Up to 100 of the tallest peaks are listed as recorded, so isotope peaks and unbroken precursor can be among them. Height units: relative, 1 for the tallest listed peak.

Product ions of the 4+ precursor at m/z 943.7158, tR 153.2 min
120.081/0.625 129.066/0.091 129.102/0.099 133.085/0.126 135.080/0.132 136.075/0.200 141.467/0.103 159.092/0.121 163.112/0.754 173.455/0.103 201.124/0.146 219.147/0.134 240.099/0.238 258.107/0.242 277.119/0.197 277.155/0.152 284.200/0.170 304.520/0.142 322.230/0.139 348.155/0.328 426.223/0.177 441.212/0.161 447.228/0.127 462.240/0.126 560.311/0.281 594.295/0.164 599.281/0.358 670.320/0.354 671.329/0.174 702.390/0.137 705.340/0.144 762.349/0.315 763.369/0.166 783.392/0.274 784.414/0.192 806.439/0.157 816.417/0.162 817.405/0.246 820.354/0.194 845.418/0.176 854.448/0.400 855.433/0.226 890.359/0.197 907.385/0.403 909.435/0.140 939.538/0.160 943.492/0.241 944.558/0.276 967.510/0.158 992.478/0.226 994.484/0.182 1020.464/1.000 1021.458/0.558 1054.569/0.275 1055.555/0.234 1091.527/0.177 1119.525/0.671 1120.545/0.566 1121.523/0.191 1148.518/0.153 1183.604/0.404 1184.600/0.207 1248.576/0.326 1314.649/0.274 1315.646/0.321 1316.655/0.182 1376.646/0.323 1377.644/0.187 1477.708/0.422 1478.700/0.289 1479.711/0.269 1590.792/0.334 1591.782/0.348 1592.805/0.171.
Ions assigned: 599.281 is y5, 670.320 is y6 +A, 783.392 is y7 +L, 854.448 is y8 +A, 967.510 is y9 +L, 1054.569 is y10 +S, 1183.604 is y11 +E, 1314.649 is y12 +M, 1477.708 is y13 +Y, 1590.792 is y14 +I, 845.418 is y15++ +V, 277.119 is b2 +EF, 820.354 is b6, 907.385 is b7 +S, 1020.464 is b8 +L, 1119.525 is b9 +V, 1248.576 is b10 +E, 1376.646 is b11 +Q, 762.349 is b12++ +F, 1091.527 is b18++, 129.102 is y1-H2O, 890.359 is b7-NH3, 992.478 is a8, 201.124 is int. SL, 277.155 is int. IY, 284.200 is int. ALV, 348.155 is int. FEA, 447.228 is int. VFEA, 120.081 is F immonium, 136.075 is Y immonium, 671.329 is y6 iso1, 1021.458 is b8 iso1, 1184.600 is y11 iso1, 1315.646 is y12 iso1, 1316.655 is y12 iso2, 1377.644 is b11 iso1, 1478.700 is y13 iso1, 1479.711 is y13 iso2, 1591.782 is y14 iso1
Candidate: EFREEESLVEQFVFEALVIYMESLALAHADEK (confident)
Mods: none
Molecular formula: C171H259N39O55S
Calculated monoisotopic mass: 3770.8389 Da
Precursor mass error: -1.3 ppm
Bond coverage: 19 of 31
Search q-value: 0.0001
From protein: DNA-dependent protein kinase catalytic subunit (PRKDC, P78527)
Species: Homo sapiens
Neutral mass: 3770.834 Da

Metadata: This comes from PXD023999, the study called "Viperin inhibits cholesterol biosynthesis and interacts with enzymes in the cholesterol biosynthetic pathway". The sample material stems from Homo sapiens. Conditions of this sample: strain: HEK293T; material: cells; genotype: 3x-FLAG-viperin overexpression; treatment: anti-FLAG pull-down; extract: anti-FLAG immunoprecipitation. The digest was prepared with trypsin. The mass spectrometer used was Orbitrap Fusion, with HCD as the fragmentation method.